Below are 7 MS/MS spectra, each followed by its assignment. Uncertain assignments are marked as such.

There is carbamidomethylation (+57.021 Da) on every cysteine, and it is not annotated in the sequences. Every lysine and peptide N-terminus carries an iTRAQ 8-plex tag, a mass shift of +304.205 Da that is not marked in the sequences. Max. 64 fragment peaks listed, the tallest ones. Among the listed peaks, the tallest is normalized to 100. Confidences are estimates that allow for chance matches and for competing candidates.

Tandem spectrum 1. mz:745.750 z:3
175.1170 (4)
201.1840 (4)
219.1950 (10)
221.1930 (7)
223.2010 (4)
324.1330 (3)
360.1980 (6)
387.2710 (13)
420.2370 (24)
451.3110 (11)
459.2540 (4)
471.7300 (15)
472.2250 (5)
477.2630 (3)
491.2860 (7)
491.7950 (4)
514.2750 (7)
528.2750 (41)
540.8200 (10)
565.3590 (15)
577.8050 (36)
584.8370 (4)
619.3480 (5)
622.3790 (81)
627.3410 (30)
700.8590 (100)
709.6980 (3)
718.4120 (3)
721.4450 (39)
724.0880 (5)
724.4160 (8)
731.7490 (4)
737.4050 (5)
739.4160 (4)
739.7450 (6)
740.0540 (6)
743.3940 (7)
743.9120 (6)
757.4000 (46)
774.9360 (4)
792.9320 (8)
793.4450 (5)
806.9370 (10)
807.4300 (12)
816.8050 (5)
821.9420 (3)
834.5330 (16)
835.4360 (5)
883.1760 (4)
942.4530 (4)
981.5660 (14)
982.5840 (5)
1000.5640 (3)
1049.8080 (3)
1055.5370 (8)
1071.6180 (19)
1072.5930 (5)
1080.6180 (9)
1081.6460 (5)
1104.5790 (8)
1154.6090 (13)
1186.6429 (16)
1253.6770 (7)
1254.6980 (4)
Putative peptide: DHAEANIVVM[+15.9949]LVGNK via the M+1 peak
Match confidence: 0.99
Matched intensity: 68%
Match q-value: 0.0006
Precursor neutral mass: 2234.228 Da (M+1 peak)
Fragment annotation: {"b(1)": 420.2370, "y(1)": 451.3110, "b(6)^2": 471.7300, "y(6)^2": 491.2860, "b(7)^2": 528.2750, "y(7)^2": 540.8200, "y(2)": 565.3590, "b(8)^2": 577.8050, "y(3)": 622.3790, "b(9)^2": 627.3410, "b(10)^2": 700.8590, "y(4)": 721.4450, "precursor-H2O^3": 739.4160, "precursor-NH3^3": 739.7450, "b(11)^2": 757.4000, "b(12)^2": 806.9370, "y(5)": 834.5330, "b(13)^2": 835.4360, "b(6)": 942.4530, "y(6)": 981.5660, "b(7)": 1055.5370, "b(8)": 1154.6090, "b(9)": 1253.6770}

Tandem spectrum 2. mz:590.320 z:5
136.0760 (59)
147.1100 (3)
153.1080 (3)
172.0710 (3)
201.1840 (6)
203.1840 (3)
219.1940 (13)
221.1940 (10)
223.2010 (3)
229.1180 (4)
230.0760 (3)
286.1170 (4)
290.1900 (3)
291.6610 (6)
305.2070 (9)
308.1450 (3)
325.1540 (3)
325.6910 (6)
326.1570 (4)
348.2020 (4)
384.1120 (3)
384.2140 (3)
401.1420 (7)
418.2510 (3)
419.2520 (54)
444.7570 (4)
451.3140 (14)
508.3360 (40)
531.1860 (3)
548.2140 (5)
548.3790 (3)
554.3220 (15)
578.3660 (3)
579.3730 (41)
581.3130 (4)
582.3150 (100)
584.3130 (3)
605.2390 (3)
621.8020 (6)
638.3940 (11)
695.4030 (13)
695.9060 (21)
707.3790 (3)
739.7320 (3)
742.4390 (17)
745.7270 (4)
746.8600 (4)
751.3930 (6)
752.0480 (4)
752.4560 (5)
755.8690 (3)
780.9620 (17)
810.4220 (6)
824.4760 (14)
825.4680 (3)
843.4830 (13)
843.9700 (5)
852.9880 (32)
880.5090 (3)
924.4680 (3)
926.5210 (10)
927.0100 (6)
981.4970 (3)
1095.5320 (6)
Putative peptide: NYIDGGGNFGSGLDKTYAGK via the M+1 peak
Match confidence: 0.99
Matched intensity: 76%
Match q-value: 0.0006
Precursor neutral mass: 2946.564 Da (M+1 peak)
Fragment annotation: {"imm. Y": 136.0760, "internal-GN": 172.0710, "internal-ID": 229.1180, "internal-DGG": 230.0760, "y(3)^2": 290.1900, "b(1)": 419.2520, "y(1)": 451.3140, "y(2)": 508.3360, "a(2)": 554.3220, "y(3)": 579.3730, "b(2)": 582.3150, "y(6)^2": 638.3940, "b(3)": 695.4030, "y(7)^2": 695.9060, "y(4)": 742.4390, "y(17)^3": 751.3930, "y(8)^2": 752.4560, "y(9)^2": 780.9620, "b(4)": 810.4220, "y(10)^2": 824.4760, "y(5)-H2O": 825.4680, "y(5)": 843.4830, "y(11)^2": 852.9880, "b(6)": 924.4680, "y(12)^2": 926.5210, "b(7)": 981.4970, "b(8)": 1095.5320}

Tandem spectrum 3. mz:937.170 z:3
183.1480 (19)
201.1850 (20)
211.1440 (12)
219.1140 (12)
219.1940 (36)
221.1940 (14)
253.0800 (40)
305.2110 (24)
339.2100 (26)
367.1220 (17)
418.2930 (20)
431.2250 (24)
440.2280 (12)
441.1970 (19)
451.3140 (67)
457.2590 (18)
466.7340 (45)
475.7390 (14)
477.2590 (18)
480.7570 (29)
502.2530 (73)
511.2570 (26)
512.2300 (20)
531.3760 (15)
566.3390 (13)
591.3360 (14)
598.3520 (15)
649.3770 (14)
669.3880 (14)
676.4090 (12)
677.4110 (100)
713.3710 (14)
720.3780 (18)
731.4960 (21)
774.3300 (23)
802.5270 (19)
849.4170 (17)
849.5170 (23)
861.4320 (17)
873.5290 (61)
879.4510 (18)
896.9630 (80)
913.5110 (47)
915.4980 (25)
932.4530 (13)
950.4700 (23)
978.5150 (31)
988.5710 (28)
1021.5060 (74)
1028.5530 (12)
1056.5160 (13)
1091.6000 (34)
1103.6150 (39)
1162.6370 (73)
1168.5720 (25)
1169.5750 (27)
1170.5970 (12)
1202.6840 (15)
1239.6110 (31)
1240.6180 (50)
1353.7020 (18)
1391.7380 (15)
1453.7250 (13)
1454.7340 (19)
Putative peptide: LITVAGEDVTSLTFDEVM[+15.9949]DK via the M+2 peak
Match confidence: 0.90
Matched intensity: 19%
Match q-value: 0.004
Precursor neutral mass: 2808.488 Da (M+2 peak)
Fragment annotation: {"whole tag": 305.2110, "b(1)": 418.2930, "y(1)": 451.3140, "b(2)": 531.3760, "y(2)": 566.3390, "y(3)-CH4SO": 649.3770, "y(3)": 713.3710, "b(4)": 731.4960, "b(5)": 802.5270, "y(6)": 1056.5160, "b(8)": 1103.6150, "b(9)": 1202.6840, "y(8)-CH4SO": 1240.6180, "y(9)-CH4SO": 1353.7020}

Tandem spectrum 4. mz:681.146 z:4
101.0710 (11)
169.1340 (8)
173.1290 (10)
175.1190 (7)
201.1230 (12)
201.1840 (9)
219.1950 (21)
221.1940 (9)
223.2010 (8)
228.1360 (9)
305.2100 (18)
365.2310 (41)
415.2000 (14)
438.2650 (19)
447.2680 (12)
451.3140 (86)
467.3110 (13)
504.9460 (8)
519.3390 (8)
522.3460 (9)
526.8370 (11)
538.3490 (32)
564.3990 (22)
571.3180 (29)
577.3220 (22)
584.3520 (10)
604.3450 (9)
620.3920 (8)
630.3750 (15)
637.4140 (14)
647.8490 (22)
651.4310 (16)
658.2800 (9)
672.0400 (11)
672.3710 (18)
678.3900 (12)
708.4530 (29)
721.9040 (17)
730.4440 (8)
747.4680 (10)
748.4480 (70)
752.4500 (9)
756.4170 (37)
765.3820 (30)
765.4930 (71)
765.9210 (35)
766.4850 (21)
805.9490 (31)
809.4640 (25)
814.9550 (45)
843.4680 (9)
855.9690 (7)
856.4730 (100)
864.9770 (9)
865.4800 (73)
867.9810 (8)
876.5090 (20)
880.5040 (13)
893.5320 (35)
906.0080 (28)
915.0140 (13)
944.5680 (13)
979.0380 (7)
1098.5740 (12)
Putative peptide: KIW[+15.9949]DSTSSVTVQGGSLK
Match confidence: 0.75
Competing matches: something else, 0.25
Precursor neutral mass: 2720.555 Da
Fragment annotation: {"imm. Q": 101.0710, "internal-VT-CO": 173.1290, "internal-VT": 201.1230, "whole tag": 305.2100, "y(6)-H2O^2": 438.2650, "y(6)^2": 447.2680, "y(1)": 451.3140, "b(3)^2": 526.8370, "y(2)": 564.3990, "b(4)^2": 584.3520, "y(3)": 651.4310, "b(6)^2": 678.3900, "y(4)": 708.4530, "b(7)^2": 721.9040, "y(5)-H2O": 747.4680, "y(5)-NH3": 748.4480, "b(8)-H2O^2": 756.4170, "b(9)-H2O^2": 805.9490, "b(9)^2": 814.9550, "b(10)-H2O^2": 856.4730, "b(10)^2": 865.4800, "y(6)-NH3": 876.5090, "y(6)": 893.5320, "b(11)-H2O^2": 906.0080, "b(11)^2": 915.0140, "b(12)^2": 979.0380}

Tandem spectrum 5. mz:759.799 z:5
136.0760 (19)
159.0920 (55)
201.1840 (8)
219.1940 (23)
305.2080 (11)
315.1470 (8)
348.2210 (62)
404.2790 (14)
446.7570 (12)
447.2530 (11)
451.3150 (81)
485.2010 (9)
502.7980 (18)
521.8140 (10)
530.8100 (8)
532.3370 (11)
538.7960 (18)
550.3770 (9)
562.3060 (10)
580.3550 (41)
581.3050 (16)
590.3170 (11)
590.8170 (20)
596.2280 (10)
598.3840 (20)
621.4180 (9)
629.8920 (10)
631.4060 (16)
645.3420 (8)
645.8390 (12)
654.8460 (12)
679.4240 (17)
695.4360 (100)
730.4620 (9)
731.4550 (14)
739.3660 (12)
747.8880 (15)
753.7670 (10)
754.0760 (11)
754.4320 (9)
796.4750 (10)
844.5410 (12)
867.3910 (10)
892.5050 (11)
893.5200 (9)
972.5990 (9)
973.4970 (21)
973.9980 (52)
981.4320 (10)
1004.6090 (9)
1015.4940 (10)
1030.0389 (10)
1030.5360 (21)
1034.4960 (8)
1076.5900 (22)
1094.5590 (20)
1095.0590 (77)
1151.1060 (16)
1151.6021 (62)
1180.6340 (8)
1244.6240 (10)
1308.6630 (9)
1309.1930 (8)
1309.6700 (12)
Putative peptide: VQVVM[+15.9949]NTEGRPLDADIELWQGPDNTPFK via the M+1 peak
Match confidence: 0.35
Competing matches: VQVVM[+15.9949]NTEGRPLDADIELWQ[+0.9840]GPDNTPFK, 0.30; VQVVM[+15.9949]N[+0.9840]TEGRPLDADIELWQGPDNTPFK, 0.05; VQVVM[+15.9949]NTEGRPLDADIELWQGPDN[+0.9840]TPFK, 0.05; something else, 0.25
Precursor neutral mass: 3793.959 Da (M+1 peak)
Fragment annotation (top candidate): {"imm. W": 159.0920, "y(3)^2": 348.2210, "b(1)": 404.2790, "y(5)-H2O^2": 446.7570, "y(5)-NH3^2": 447.2530, "y(1)": 451.3150, "b(2)": 532.3370, "y(8)-H2O^2": 581.3050, "y(8)^2": 590.3170, "y(8)^2 isotope": 590.8170, "y(2)": 598.3840, "b(3)": 631.4060, "y(9)-H2O^2": 645.3420, "y(9)-H2O^2 isotope": 645.8390, "y(3)": 695.4360, "b(15)^2": 973.4970, "y(14)-NH3^2": 973.9980, "b(16)^2": 1030.0389, "b(16)^2 isotope": 1030.5360, "b(17)^2": 1094.5590, "b(17)^2 isotope": 1095.0590, "b(18)^2": 1151.1060, "b(18)^2 isotope": 1151.6021}

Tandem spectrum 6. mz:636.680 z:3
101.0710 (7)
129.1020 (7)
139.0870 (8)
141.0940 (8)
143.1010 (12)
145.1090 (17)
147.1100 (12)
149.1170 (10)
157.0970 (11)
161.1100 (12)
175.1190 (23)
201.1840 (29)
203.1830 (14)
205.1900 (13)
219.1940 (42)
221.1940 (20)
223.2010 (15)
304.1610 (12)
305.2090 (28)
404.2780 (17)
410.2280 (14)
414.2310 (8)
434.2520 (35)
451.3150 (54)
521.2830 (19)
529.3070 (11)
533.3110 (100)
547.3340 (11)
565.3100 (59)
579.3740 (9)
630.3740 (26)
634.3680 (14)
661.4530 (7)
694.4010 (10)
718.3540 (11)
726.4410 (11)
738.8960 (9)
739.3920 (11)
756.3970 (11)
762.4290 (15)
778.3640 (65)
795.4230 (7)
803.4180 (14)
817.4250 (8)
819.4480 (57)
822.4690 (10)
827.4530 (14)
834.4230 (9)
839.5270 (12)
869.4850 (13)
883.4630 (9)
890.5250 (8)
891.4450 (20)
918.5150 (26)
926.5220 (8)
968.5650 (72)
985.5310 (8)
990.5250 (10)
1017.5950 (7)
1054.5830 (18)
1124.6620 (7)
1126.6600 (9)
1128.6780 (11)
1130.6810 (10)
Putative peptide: SELQGVVGGM[+31.9898]YK
Match confidence: 0.85
Competing matches: something else, 0.15
Matched intensity: 23%
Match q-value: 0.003
Precursor neutral mass: 1907.018 Da
Fragment annotation: {"imm. Q": 101.0710, "whole tag": 305.2090, "y(1)": 451.3150, "b(2)": 521.2830, "b(3)": 634.3680, "b(4)": 762.4290, "b(5)": 819.4480, "y(4)": 834.4230, "a(6)": 890.5250, "y(5)": 891.4450, "b(6)": 918.5150, "y(6)": 990.5250, "b(7)": 1017.5950}

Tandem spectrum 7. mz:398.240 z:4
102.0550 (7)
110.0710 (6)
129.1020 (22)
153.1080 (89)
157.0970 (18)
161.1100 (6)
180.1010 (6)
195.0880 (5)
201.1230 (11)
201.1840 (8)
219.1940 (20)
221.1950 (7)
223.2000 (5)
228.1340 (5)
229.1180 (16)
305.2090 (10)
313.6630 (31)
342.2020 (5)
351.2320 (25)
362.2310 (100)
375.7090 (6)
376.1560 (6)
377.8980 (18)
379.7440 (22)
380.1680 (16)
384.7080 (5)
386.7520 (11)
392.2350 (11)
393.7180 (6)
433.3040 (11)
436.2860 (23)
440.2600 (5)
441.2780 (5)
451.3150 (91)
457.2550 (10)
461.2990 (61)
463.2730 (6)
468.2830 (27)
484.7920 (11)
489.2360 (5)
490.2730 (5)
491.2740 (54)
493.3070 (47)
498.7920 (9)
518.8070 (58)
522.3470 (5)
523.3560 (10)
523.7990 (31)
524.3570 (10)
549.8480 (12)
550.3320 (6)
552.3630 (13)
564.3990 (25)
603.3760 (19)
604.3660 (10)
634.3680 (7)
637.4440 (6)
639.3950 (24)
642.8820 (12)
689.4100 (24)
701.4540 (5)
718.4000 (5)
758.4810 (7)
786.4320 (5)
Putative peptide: GVLDLM[+15.9949]STK via the M+2 peak
Match confidence: 0.99
Matched intensity: 30%
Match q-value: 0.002
Precursor neutral mass: 1588.931 Da (M+2 peak)
Fragment annotation: {"whole tag": 305.2090, "internal-LDL": 342.2020, "b(1)": 362.2310, "y(4)^2": 393.7180, "a(2)": 433.3040, "y(1)": 451.3150, "b(2)": 461.2990, "internal-LDLM[+15.9949]": 489.2360, "y(2)": 552.3630, "y(3)": 639.3950, "b(4)": 689.4100, "y(4)": 786.4320}

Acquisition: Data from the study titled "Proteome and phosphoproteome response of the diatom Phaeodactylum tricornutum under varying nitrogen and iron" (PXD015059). The sample material stems from Phaeodactylum tricornutum. Proteolytic enzyme: trypsin. MS/MS acquired on LTQ Orbitrap Velos.